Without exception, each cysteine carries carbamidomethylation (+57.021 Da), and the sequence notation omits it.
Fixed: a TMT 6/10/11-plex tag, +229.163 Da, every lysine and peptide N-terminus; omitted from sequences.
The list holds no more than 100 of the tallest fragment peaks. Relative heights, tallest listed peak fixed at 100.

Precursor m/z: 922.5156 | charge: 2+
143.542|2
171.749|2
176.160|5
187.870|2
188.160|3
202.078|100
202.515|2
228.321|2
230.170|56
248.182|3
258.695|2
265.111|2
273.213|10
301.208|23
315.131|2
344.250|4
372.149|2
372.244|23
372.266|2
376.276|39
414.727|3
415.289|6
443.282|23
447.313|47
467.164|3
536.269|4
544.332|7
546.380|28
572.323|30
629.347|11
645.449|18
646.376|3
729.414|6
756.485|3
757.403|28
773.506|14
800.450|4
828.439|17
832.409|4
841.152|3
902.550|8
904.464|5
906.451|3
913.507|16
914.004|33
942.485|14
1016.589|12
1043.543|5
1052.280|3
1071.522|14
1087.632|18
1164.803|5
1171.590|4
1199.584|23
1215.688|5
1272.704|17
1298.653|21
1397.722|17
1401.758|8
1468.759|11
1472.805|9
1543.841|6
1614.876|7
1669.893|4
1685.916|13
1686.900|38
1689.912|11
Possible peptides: {"AAAEGQANEQVVAK": 0.99}
Mass error: -2.1 ppm; Cleavages seen: 13 of 13; Source protein: DNA-directed RNA polymerase subunit alpha (rpoA, A0A1Z3W7H6); Location: 90-103
What each peak is: y1 = 376.276; y2 = 447.313; y3 = 546.380; y4 = 645.449; y5 = 773.506; y6 = 902.550; y7 = 1016.589; y8 = 1087.632; y9 = 1215.688; y10 = 1272.704; y11 = 1401.758; b1 = 301.208; b2 = 372.244; b3 = 443.282; b4 = 572.323; b5 = 629.347; b6 = 757.403; b7 = 828.439; b8 = 942.485; b9 = 1071.522; b10 = 1199.584; b11 = 1298.653; b12 = 1397.722; b13 = 1468.759; y5-NH3 = 756.485; a1 = 273.213; a2 = 344.250; a3 = 415.289; a4 = 544.332; a6 = 729.414; a7 = 800.450; a10 = 1171.590; precursor-H2O^2+ = 913.507; precursor-NH3^2+ = 914.004; internal EGQ = 315.131; internal NEQ = 372.149; whole tag = 230.170

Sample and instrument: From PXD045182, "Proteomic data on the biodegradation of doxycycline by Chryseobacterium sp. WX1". The sample originates from Chryseobacterium sp. P567. The digestion used trypsin. MS instrument: Orbitrap Exploris 480 | fragmentation: HCD.